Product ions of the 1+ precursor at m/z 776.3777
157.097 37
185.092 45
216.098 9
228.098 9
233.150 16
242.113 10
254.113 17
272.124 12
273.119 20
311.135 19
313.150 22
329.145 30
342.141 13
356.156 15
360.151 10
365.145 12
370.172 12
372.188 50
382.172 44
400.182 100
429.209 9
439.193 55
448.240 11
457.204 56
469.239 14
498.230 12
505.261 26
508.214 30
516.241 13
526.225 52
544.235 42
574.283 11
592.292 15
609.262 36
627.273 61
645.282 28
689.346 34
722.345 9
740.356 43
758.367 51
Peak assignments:
233.150  y2+
448.240  y5+
505.261  y6+
592.292  y7+
689.346  y8+
185.092  b2+
272.124  b3+
329.145  b4+
400.182  b5+
457.204  b6+
544.235  b7+
645.282  b8+
574.283  y7-H2O+
311.135  b4-H2O+
382.172  b5-H2O+
439.193  b6-H2O+
526.225  b7-H2O+
627.273  b8-H2O+
157.097  a2+
372.188  a5+
429.209  a6+
516.241  a7+
758.367  p-H2O+
216.098  internal SGA
242.113  internal PSG
273.119  internal SGAG
313.150  internal PSGA
370.172  internal PSGAG
Top candidate: SPSGAGSTL
Conf.: 99%
Elemental formula: C31H53N9O14
Monoisotopic mass: 775.3712 Da
Precursor error: -1.0 ppm
Matched intensity: 80%
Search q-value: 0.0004
Taxon: Homo sapiens
Order not fixed by the main ion series: none

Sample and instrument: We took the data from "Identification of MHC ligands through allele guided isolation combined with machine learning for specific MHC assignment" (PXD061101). Sample source (organism): Homo sapiens. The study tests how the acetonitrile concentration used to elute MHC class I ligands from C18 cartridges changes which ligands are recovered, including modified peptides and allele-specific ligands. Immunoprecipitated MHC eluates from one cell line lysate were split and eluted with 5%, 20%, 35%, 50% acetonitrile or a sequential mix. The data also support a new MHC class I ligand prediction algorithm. Sample conditions: strain: LP-1; material: cell line MHC class I immunopeptides; extract: 50% acetonitrile C18 elution. The experiment did not involve protease digestion of the sample. Setup: Q Exactive, HCD.